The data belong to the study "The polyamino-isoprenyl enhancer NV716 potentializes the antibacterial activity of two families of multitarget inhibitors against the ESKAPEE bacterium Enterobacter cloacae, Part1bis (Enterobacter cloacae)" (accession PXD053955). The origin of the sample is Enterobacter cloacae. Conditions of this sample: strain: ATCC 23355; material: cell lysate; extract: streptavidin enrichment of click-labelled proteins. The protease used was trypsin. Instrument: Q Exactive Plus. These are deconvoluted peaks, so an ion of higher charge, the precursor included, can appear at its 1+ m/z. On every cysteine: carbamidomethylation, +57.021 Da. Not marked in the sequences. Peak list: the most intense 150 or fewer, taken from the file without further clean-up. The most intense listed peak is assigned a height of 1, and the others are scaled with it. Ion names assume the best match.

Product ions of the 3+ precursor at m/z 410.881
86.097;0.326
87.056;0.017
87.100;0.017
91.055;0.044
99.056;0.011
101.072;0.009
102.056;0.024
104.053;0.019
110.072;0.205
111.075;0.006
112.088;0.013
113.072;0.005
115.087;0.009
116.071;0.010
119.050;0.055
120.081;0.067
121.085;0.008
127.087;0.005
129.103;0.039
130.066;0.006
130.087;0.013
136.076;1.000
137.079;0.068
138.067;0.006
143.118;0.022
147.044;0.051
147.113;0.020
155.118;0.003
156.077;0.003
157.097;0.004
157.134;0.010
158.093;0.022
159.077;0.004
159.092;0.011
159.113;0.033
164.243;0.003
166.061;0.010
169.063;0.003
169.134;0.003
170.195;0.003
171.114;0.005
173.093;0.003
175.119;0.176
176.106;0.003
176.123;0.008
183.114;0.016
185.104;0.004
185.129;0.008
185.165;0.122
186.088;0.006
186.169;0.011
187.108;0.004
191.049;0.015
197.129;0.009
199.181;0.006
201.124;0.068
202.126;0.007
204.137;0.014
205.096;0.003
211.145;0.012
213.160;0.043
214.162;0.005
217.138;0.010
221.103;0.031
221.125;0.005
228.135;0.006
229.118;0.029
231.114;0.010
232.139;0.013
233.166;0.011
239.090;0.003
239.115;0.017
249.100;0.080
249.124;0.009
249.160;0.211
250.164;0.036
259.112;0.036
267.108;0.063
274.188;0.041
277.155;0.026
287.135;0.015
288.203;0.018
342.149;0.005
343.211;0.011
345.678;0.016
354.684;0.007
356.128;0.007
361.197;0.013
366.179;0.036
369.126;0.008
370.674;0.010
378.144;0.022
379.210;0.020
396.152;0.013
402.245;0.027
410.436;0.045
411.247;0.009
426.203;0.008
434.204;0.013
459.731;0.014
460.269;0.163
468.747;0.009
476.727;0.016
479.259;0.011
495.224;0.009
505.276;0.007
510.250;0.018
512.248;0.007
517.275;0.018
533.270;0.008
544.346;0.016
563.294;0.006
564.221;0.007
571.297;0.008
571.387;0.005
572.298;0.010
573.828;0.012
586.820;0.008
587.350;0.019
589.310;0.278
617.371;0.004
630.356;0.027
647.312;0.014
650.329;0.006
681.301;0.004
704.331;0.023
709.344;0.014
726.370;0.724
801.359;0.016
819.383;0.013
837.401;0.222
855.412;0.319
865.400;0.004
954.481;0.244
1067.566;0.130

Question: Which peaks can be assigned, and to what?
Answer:
* 175.119 = y1 +R
* 274.188 = y2 +V
* 460.269 = y3 +W
* 589.310 = y4 +E
* 726.370 = y5 +H
* 855.412 = y6 +E
* 954.481 = y7 +V
* 1067.566 = y8 +L
* 277.155 = b2 +YL
* 158.093 = y1-NH3
* 571.297 = y4-H2O
* 709.344 = y5-NH3
* 354.684 = y5-H2O(2+)
* 837.401 = y6-H2O
* 249.160 = a2
* 185.165 = internal LV-CO
* 201.124 = internal VE-CO
* 213.160 = internal LV
* 229.118 = internal VE
* 239.115 = internal EH-CO
* 249.100 = internal EH-H2O
* 267.108 = internal EH
* 366.179 = internal VEH
* 378.144 = internal EHE-H2O
* 396.152 = internal EHE
* 479.259 = internal LVEH
* 495.224 = internal VEHE
* 86.097 = imm. L/I
* 102.056 = imm. E
* 110.072 = imm. H
* 112.088 = imm. R-NH3
* 136.076 = imm. Y
* 159.092 = imm. W
* 87.100 = imm. L/I M+1
* 111.075 = imm. H M+1
* 137.079 = imm. Y M+1
* 176.123 = y1 M+1
* 186.169 = internal LV-CO M+1
* 202.126 = internal VE-CO M+1
* 214.162 = internal LV M+1
* 250.164 = a2 M+1

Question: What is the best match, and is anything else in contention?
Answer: YLVEHEWVR
Assignment confidence: secure, 99%

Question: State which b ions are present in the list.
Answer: b2.

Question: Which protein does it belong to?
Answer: Glycerol-3-phosphate dehydrogenase (glpD, A0A156ZX78), residues 453 to 461; the same sequence is also encoded elsewhere (other genes: 7).